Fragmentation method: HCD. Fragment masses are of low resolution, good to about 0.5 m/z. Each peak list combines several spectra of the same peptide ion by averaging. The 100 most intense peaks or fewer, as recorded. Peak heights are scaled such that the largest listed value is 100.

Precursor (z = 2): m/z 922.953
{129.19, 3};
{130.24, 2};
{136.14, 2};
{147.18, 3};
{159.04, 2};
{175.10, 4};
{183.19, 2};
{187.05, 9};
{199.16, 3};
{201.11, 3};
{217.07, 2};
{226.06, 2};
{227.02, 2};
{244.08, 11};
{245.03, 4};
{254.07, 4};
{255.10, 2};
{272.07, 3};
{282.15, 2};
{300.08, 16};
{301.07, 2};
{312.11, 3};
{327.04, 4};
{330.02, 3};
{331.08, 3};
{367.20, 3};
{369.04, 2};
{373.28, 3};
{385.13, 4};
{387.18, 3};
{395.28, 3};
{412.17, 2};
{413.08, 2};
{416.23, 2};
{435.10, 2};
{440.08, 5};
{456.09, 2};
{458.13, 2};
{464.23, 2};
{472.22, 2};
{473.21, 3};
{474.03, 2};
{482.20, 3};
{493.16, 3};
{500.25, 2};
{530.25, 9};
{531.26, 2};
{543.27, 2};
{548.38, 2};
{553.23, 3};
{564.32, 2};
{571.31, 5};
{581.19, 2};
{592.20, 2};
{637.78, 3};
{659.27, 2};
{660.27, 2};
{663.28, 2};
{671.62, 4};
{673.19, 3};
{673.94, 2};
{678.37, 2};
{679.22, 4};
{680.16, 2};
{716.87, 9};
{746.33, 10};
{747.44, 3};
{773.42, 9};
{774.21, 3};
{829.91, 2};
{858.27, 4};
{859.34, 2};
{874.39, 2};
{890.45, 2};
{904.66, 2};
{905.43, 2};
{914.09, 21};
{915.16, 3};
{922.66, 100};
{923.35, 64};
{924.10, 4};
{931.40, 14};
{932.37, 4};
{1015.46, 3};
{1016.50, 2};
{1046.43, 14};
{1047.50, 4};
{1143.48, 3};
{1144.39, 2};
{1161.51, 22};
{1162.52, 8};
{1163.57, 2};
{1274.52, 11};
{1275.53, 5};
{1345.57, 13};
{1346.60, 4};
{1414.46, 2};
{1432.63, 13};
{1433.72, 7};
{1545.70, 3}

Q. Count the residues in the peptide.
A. 19 residues in total.

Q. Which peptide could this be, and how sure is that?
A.
#1 EGILSAIDDGKSEGGPSGR - confident, 99%

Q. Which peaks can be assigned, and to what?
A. y12 (1161.51) | precursor-H2O++ (914.09) | b3 (300.08) | y10 (931.40) | y11 (1046.43) | y15 (1432.63) | y14 (1345.57) | y13 (1274.52) | y8 (746.33) | y6 (530.25) | y16++ (773.42) | y15++ (716.87) | b2 (187.05) | y12 isotope (1162.52) | y15 isotope (1433.72) | b6 (571.31) | y13 isotope (1275.53) | y10 isotope (932.37) | y11 isotope (1047.50) | a4 (385.13) | y14 isotope (1346.60) | y1 (175.10) | b4-H2O (395.28) | y13++ (637.78) | a3 (272.07) | y5 (473.21) | y16 (1545.70) | b5-H2O (482.20) | y8 isotope (747.44) | b6-H2O (553.23) | y12-H2O (1143.48) | a5 (472.22) | a2 (159.04) | y6 isotope (531.26) | b5 (500.25) | y12++ (581.19) | y7 (659.27) | y4 (416.23) | b3-H2O (282.15) | y9 (874.39) | a6 (543.27) | b4 (413.08) | y17++ (829.91) | y15-H2O (1414.46) | y5-NH3 (456.09)

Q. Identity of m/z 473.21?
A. For m/z 473.21, the assignment is y5: the last 5 residues (GPSGR), charge 1+.

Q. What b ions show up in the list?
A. b2, b3, b4, b5 and b6.

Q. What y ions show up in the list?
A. y1, y4, y5, y6, y7, y8, y9, y10, y11, y12, y13, y14, y15, y16 and y17.